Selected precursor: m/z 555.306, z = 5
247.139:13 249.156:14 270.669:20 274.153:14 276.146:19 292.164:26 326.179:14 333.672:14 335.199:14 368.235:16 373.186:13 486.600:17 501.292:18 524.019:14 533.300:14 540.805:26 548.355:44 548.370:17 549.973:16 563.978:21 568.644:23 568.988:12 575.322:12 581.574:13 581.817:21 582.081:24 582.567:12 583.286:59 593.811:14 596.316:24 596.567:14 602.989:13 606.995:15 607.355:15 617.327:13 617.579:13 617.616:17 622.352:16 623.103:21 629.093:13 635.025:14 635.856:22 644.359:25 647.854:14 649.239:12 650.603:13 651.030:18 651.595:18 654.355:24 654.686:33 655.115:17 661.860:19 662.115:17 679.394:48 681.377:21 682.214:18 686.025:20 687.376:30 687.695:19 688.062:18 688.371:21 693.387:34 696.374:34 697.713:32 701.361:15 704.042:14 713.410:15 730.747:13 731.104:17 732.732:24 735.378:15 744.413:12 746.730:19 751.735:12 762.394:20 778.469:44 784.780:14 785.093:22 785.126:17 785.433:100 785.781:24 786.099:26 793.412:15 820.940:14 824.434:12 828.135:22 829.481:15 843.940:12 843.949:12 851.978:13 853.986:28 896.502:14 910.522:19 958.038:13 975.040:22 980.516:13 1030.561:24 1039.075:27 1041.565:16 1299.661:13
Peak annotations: y4+ 548.355, y5+ 679.394, y6+ 778.469, y8+ 980.516, y13++ 853.986, y14++ 910.522, y14+++ 607.355, y15++ 975.040, y16++ 1039.075, y17+++ 730.747, y18+++ 785.093, b5+ 583.286, b6+ 696.374, b7+ 824.434, y16-NH3++ 1030.561
Possible sequences:
* GAYKYIQELWRKKQSDVMRFLL	good
Molecular formula: C129H202N34O32S
Cleavages seen: 10 of 21
From protein: Large ribosomal subunit protein eL15 (Rpl15, Q9CZM2)
Residues: 2-23
Taxon: Mus musculus
Neutral mass: 2771.494 Da
Order not fixed by the main ion series: G1-K4, W10-Q14, S15-D16, R19-L22

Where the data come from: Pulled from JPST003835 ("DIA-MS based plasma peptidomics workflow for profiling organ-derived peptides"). The biological source of the sample is Mus musculus. Digestion protocol: none (no protease). Note that the instrument was timsTOF HT.